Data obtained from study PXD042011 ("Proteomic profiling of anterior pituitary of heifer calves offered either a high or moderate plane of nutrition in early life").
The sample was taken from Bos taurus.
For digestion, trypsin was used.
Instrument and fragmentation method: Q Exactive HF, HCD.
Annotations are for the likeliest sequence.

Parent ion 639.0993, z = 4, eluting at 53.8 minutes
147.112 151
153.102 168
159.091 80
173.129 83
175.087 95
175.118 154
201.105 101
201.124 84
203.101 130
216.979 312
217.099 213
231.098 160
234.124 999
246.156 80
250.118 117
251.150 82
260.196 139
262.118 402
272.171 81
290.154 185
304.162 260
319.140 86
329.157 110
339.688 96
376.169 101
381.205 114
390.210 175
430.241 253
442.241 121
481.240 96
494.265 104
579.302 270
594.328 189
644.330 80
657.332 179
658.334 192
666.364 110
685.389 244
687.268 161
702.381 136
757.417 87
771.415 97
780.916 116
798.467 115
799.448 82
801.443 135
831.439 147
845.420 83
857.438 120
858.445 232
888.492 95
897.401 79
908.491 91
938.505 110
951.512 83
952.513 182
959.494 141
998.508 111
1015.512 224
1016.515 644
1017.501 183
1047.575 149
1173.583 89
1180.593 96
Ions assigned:
175.118 y1
290.154 b5²⁺
304.162 y2
329.157 b3
339.688 b6²⁺
381.205 b7-H2O²⁺
390.210 b7²⁺
442.241 b4
579.302 b5
594.328 b18³⁺
666.364 y12²⁺
780.916 y15²⁺
831.439 y16²⁺
938.505 y18²⁺
1047.575 b21²⁺
ID: RGDLHVTLTSAAGTSTVLLAERER
Chance of being right: 0.99
Mods: none
Chemical formula: C107H185N35O37
Theoretical neutral mass: 2552.3671 Da
Explained intensity: 22%
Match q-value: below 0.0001
Protein's organism: Bos taurus
Measured neutral mass: 2552.368 Da
Order not shown by the fragments: R1-D3, S10-A12, G13-L18, L19-E21
Another precursor seems to contribute: NFGTSLYSM(ox)IK/2 at m/z 638.82, with y1 147.112, y2 260.196, b2 262.118, b3 319.140, y4 494.265, y5 657.332, y7 857.438, y9 1015.512